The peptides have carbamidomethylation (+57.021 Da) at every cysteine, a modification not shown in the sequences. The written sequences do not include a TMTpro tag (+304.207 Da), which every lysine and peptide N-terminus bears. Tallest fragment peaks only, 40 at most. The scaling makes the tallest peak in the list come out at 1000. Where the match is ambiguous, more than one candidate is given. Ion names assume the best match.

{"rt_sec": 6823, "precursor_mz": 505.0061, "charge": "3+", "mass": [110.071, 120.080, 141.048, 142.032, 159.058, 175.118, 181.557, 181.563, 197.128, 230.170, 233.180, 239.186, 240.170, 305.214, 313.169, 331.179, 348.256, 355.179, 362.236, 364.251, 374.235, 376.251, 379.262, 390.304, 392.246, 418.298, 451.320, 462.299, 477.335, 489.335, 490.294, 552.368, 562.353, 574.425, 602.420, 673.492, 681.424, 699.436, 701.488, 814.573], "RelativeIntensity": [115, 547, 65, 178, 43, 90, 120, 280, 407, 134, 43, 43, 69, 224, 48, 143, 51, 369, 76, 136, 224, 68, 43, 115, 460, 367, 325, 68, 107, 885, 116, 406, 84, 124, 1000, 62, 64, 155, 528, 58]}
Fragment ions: 451.320 -> y1; 552.368 -> y2; 699.436 -> y3; 418.298 -> b1; 489.335 -> b2; 602.420 -> b3; 701.488 -> b4; 814.573 -> b5; 681.424 -> y3-18; 390.304 -> a1; 574.425 -> a3; 673.492 -> a4; 120.080 -> Imm-F; 305.214 -> whole tag
Rank 1: LAIVLFTK
Assignment confidence: secure
Explained intensity: 58%
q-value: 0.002
Protein: Retinol dehydrogenase 13 (RDH13, Q8NBN7)
Position in protein: 205-212
Taxon: Homo sapiens
Order not shown by the fragments: none

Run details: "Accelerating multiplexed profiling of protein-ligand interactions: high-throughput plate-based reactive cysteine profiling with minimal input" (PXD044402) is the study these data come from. The sample derives from Homo sapiens. The study develops a plate-based, low-input, 18-plex TMT reactive cysteine profiling platform and uses it to screen electrophile libraries and covalent drugs for cysteine engagement in native human cell proteomes. Compound-treated lysates are labelled with a desthiobiotin iodoacetamide probe, multiplexed with TMT, enriched on streptavidin and analysed by LC-MS/MS. Conditions of this sample: strain: HEK293T; material: cell lysate; extract: DBIA-labelled cysteine peptides, streptavidin enrichment. Digest: trypsin. MS2 spectra: HCD, acquired on Orbitrap Eclipse.